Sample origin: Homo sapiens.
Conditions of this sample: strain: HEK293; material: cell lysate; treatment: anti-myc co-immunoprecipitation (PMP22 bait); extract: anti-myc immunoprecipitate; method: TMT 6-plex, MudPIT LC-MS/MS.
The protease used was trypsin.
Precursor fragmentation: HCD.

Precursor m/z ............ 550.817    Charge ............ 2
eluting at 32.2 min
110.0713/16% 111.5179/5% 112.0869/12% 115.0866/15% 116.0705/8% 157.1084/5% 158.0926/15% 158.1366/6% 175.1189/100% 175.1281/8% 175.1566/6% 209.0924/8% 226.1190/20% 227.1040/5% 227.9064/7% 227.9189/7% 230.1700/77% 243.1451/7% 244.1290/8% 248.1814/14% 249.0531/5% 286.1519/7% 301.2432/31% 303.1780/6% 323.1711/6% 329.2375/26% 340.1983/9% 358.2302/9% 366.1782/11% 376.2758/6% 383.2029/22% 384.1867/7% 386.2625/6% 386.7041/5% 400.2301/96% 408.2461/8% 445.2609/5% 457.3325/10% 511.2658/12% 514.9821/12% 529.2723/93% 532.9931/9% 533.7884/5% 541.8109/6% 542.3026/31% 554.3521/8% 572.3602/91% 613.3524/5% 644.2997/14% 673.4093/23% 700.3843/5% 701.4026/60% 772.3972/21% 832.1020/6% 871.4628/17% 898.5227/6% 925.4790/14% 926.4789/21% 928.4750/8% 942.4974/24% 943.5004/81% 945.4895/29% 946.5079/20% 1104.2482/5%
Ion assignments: R-NH3 immonium at 112.09, y1-H2O at 157.11, y1-NH3 at 158.09, y1 at 175.12, internal EP-H2O at 209.09, internal PQ at 226.12, internal EP at 227.10, whole tag at 230.17, y2-NH3 at 286.15, y2 at 303.18, y3-NH3 at 383.20, y3 at 400.23, b2 at 457.33, y4-H2O at 511.27, y4 at 529.27, precursor-H2O²⁺ at 541.81, precursor-NH3²⁺ at 542.30, b3-H2O at 554.35, b3 at 572.36, y5 at 644.30, a4 at 673.41, b4 at 701.40
Interpretation: VK[+229.1629]DEPQR
Estimated confidence: confident, 98%
Could also be: none close
Calculated mass: 1099.6189 Da
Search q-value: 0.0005
Measured neutral mass: 1099.619 Da